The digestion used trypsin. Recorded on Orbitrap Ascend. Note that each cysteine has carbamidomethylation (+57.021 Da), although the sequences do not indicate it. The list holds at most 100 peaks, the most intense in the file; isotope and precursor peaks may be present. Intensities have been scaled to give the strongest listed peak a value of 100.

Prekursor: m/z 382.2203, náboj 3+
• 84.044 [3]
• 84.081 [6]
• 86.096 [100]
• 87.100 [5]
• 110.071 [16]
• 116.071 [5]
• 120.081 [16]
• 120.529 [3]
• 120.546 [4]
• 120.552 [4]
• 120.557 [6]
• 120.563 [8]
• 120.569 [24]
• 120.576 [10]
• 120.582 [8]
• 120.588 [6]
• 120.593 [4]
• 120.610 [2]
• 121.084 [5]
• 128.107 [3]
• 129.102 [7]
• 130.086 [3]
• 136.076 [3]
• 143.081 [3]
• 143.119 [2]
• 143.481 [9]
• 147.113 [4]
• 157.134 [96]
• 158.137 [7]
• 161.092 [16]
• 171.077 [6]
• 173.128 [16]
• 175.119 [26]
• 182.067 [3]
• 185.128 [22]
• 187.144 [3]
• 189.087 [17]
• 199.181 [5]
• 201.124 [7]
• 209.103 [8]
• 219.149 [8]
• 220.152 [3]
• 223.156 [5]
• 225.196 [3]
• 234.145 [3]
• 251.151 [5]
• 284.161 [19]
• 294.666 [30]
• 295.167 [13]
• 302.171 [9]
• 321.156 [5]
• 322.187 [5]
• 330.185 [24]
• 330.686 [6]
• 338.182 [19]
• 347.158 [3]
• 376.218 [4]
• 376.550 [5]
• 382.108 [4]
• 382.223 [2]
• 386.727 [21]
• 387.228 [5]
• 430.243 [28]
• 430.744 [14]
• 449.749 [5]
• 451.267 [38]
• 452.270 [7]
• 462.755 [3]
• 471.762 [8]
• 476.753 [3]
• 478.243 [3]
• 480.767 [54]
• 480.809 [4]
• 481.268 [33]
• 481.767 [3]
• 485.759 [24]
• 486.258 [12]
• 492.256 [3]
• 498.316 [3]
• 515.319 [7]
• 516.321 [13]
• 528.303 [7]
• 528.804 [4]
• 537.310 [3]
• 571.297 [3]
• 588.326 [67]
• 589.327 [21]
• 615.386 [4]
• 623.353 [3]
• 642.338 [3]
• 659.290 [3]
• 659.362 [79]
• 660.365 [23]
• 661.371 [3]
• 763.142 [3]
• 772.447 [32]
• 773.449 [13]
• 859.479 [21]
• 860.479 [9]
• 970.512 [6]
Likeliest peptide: ALTSLAHLYR (confidence 0.99)
Mods: none
Elemental formula: C52H85N15O14
Mass error: -0.8 ppm
Share of listed intensity explained: 78%
Neutral mass: 1143.639 Da
Explained peaks: immonium L/I 86.096, immonium L/I M+1 87.100, immonium H 110.071, immonium Y 136.076, a2 157.134, a2 M+1 158.137, internal TS-CO 161.092, internal TS-H2O 171.077, internal SL-CO 173.128, y1 175.119, b2 185.128, internal TS 189.087, internal SL 201.124, internal AH 209.103, internal HL-CO 223.156, internal HL 251.151, internal LTS-H2O 284.161, y4++ 294.666, y4++ M+1 295.167, internal LTS 302.171, y2-NH3 321.156, internal LAH 322.187, y5++ 330.185, y5++ M+1 330.686, y2 338.182, precursor-H2O+++ 376.218, precursor-H2O+++ M+1 376.550, precursor+++ 382.223, y6++ 386.727, y6++ M+1 387.228, y7++ 430.243, y7++ M+1 430.744, y3 451.267, y3 M+1 452.270, y8-H2O++ 471.762, y8++ 480.767, y8++ M+1 481.268, y8++ M+2 481.767, y9-H2O++ 528.303, y9-H2O++ M+1 528.804, y9++ 537.310, y4-NH3 571.297, y4 588.326, y4 M+1 589.327, y5-NH3 642.338, y5 659.362, y5 M+1 660.365, y5 M+2 661.371, y6 772.447, y6 M+1 773.449, y7 859.479, y7 M+1 860.479